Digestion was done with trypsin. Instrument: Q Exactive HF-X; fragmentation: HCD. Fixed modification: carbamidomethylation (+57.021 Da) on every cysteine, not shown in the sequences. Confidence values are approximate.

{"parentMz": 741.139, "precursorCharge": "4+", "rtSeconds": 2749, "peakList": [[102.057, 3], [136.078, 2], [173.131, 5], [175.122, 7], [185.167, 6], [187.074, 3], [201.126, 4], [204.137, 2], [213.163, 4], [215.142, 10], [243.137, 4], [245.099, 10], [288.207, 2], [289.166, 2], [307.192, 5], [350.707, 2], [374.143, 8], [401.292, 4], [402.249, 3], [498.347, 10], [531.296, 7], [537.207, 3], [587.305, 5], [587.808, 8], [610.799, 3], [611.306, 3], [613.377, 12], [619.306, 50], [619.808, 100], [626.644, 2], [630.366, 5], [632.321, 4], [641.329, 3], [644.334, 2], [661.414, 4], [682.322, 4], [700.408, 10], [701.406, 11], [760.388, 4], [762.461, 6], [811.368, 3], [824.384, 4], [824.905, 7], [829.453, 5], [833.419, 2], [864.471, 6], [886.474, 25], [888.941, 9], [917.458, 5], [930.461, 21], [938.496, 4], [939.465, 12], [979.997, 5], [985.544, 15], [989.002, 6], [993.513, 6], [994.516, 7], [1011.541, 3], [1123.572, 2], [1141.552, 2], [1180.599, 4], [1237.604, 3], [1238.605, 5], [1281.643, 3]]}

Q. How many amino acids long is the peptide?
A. Peptide length = 26 residues.

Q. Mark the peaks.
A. y1 175.122; y2 288.207; y3 401.292; y5 613.377; y5 2+ 307.192; y6 700.408; y6 2+ 350.707; y7 829.453; y8 886.474; y9 985.544; b2 213.163; b13 2+ 760.388; b14 2+ 824.905; b15 2+ 888.941; b16 2+ 939.465; b16 3+ 626.644; b17 2+ 989.002; b16-H2O 2+ 930.461; b17-H2O 2+ 979.997; a2 185.167; E immonium 102.057

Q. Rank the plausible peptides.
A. {"LVADDRVEIHQQDEQTVVGESPDILR": 0.99}
Probably co-isolated: ELPM[Oxidation]EYAVELNR (2+, m/z 740.37): b2 243.137; y2 289.166; y3 402.249; y4 531.296; y5 630.366; y6 701.406; y7 864.471; y8 993.513; y10 1237.604